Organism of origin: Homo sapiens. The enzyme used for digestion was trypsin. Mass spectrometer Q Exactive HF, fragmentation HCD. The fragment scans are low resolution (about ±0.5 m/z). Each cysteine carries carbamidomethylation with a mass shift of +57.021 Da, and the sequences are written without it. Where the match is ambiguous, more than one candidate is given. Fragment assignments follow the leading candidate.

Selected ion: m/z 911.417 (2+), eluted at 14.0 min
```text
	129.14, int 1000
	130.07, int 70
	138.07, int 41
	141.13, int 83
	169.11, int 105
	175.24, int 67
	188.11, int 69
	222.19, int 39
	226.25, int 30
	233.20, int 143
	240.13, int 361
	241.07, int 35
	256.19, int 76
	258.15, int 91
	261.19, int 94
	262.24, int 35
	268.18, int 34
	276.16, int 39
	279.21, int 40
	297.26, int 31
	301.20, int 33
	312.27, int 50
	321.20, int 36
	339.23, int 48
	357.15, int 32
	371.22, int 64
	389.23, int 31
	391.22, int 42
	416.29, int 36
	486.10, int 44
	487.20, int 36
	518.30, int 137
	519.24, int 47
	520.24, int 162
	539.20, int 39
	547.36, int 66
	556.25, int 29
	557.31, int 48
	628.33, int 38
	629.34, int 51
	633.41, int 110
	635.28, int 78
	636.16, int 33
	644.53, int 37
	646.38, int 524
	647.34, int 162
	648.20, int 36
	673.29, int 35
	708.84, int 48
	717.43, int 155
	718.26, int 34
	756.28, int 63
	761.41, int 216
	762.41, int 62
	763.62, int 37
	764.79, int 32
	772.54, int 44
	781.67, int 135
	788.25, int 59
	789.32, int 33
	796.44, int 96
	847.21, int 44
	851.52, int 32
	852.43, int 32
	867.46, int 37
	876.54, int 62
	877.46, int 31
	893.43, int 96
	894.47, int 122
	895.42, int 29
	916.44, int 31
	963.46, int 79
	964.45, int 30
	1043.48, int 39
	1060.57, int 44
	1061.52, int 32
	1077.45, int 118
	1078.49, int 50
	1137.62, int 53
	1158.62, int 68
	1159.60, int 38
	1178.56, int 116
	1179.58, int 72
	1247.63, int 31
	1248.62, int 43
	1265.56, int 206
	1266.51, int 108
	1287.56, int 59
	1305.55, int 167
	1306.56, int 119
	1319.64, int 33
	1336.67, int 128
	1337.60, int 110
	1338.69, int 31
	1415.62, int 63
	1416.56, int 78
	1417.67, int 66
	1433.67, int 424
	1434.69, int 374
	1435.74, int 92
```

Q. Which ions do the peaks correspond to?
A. 129.14 y1-H2O; 233.20 a2; 258.15 y2-H2O; 261.19 b2; 276.16 y2; 371.22 b3-H2O; 389.23 b3; 391.22 y3; 547.36 y4; 557.31 b5; 628.33 y5-H2O; 629.34 y5-NH3; 633.41 y11 2+; 646.38 y5; 647.34 y5 iso1; 717.43 a7 or y13 2+; 761.41 y6; 762.41 y6 iso1; 781.67 y14 2+; 876.54 y7; 877.46 y7 iso1; 963.46 y8; 964.45 y8 iso1; 1043.48 b10-H2O; 1060.57 y9-NH3; 1061.52 b10; 1077.45 y9; 1078.49 y9 iso1; 1178.56 y10; 1179.58 y10 iso1; 1248.62 y11-NH3; 1265.56 y11; 1266.51 y11 iso1; 1319.64 y12-NH3; 1336.67 y12; 1337.60 y12 iso1; 1415.62 y13-H2O; 1433.67 y13; 1434.69 y13 iso1

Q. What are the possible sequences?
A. MEKPASTNSDDVRDEK
Confidence in the match: near certain

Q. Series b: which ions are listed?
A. b2, b3, b5 and b10.

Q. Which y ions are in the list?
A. y2, y3, y4, y5, y6, y7, y8, y9, y10, y11, y12, y13 and y14.